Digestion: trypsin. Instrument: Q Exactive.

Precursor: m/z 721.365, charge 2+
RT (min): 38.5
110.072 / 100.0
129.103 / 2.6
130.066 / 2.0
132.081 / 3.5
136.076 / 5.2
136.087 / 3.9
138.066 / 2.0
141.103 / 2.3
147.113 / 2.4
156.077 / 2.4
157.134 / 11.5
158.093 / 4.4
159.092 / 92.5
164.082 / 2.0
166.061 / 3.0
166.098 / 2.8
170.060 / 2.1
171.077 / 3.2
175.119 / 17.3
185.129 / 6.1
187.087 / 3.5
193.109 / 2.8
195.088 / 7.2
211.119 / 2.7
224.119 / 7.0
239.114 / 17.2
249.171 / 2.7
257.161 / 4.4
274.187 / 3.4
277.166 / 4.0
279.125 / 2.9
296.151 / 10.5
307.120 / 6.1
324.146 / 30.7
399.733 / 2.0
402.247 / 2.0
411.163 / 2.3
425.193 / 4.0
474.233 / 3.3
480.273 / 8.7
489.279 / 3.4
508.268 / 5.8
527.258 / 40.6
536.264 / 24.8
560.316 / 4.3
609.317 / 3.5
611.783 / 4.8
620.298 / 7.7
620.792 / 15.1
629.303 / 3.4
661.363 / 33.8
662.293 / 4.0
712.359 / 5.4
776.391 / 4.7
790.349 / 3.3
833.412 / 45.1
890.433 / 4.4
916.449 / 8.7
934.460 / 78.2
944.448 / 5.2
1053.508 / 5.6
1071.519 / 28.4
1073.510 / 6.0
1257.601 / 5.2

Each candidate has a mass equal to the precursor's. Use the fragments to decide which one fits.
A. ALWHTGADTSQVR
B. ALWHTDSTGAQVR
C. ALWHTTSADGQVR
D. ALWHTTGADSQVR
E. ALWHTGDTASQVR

Which one? E, ALWHTGDTASQVR. b and y ion matches: 14 for A, 12 for B, 12 for C, 13 for D and 16 for E.

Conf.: 0.99
Peak annotations: imm. H (110.072) | imm. W (159.092) | y9 (934.460) | y8 (833.412) | y10-H2O(2+) (527.258) | y6 (661.363) | int(WH) (324.146) | y10 (1071.519) | y10(2+) (536.264) | y1 (175.119) | int(HT) (239.114) | y11-NH3(2+) (620.792) | a2 (157.134) | int(WH-CO) (296.151) | a4 (480.273) | y9-H2O (916.449) | y11-H2O(2+) (620.298) | b2 (185.129) | b4 (508.268) | y10-H2O (1053.508) | p-H2O(2+) (712.359) | y11 (1257.601) | y7 (776.391) | y2-NH3 (257.161) | y1-NH3 (158.093) | y5 (560.316) | int(WHT) (425.193) | b5 (609.317) | y11(2+) (629.303) | y2 (274.187) | y4 (489.279) | int(HT-CO) (211.119) | int(HTGD) (411.163) | y3 (402.247)